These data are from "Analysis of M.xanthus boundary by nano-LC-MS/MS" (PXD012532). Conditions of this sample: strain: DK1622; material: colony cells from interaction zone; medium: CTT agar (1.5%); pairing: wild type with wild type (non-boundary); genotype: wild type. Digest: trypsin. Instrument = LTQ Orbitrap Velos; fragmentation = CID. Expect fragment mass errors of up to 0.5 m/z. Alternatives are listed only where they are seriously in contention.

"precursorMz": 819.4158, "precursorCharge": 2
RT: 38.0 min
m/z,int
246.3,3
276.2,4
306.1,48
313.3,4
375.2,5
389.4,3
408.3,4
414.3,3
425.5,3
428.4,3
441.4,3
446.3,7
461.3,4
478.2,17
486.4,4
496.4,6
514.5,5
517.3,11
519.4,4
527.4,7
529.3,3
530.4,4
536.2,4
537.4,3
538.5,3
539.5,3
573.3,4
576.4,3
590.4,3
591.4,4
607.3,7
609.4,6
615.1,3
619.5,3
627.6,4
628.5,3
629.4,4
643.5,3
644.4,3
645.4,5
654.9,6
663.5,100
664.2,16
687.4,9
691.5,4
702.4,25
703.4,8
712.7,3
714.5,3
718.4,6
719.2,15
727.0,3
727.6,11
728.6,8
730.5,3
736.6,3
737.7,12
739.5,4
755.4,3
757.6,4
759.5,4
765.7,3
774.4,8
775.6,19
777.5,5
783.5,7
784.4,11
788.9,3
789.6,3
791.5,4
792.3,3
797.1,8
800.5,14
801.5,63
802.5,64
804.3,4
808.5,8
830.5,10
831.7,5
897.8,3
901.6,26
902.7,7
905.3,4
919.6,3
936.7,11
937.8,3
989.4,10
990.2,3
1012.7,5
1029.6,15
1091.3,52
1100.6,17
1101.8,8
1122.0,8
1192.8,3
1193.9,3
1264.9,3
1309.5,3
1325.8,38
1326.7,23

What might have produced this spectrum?
LAQPQAQAQGQAAEAR 99%

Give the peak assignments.
663.5 -> y13++, 1325.8 -> y13+, 901.6 -> y9+, 702.4 -> y7+, 1326.7 -> y13+ iso1, 1100.6 -> y11+, 1029.6 -> y10+, 737.7 -> b7+, 936.7 -> b9+, 517.3 -> y5+, 727.6 -> y14++, 830.5 -> y8+, 808.5 -> b8+, 1101.8 -> y11+ iso1, 703.4 -> y7+ iso1, 902.7 -> y9+ iso1, 446.3 -> y4+, 609.4 -> b6+, 375.2 -> y3+, 831.7 -> y8+ iso1, 645.4 -> y6+, 591.4 -> b6-H2O+, 313.3 -> b3+, 791.5 -> b8-NH3+, 919.6 -> b9-NH3+, 246.3 -> y2+, 1192.8 -> b12+, 937.8 -> b9+ iso1, 428.4 -> y4-H2O+, 1193.9 -> b12+ iso1

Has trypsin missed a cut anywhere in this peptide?
None present.

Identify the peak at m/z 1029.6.
The ion y10+ accounts for m/z 1029.6: the last 10 residues (QAQGQAAEAR), charge 1+.

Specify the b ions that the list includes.
b3, b6, b7, b8, b9 and b12.